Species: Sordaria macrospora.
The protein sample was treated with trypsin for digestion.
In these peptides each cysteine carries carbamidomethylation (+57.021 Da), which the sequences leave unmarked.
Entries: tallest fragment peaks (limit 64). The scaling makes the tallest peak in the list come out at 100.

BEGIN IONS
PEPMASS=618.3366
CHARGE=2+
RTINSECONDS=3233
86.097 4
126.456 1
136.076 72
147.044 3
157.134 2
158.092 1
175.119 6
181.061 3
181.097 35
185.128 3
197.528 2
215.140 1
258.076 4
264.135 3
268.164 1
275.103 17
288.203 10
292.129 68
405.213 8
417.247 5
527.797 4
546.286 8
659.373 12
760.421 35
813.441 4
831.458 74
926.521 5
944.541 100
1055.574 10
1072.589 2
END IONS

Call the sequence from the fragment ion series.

Precursor: m/z 618.3366; charge: 2+; neutral mass: 1234.659 Da.

y ladder as read from the C-terminus, with water plus a proton (19.018) as the base:
y1 175.119: +156.101 = R
y2 288.203: +113.084 = L/I
y3 417.247: +129.044 = E
y4 546.286: +129.039 = E
y5 659.373: +113.087 = L/I
y6 760.421: +101.048 = T
y7 831.458: +71.037 = A
y8 944.541: +113.083 = L/I
Whole peptide (MH+) minus the last y ion: 291.12 = a gap consistent with Q + Y

The b-ion series, read from the N-terminus, with a start of 1.007 (one proton):
b2 292.129: +291.122 = a gap consistent with Q + Y
b3 405.213: +113.084 = L/I

From these steps alone: [291.122]LATLEELR. Any L could be I.

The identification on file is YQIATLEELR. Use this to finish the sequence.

The gap of 291.122 is YQ, calculated 291.122.
Peptide mass: 1234.656 Da (calculated).

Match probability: 0.99
Assignments:
  175.119 y1
  288.203 y2
  417.247 y3
  546.286 y4
  659.373 y5
  760.421 y6
  831.458 y7
  944.541 y8
  292.129 b2
  405.213 b3
  158.092 y1-NH3
  813.441 y7-H2O
  1055.574 y9-NH3
  527.797 y9-H2O(2+)
  275.103 b2-NH3
  264.135 a2
  157.134 IA-CO internal
  185.128 IA internal
  215.140 TL internal
  86.097 L/I immonium
  136.076 Y immonium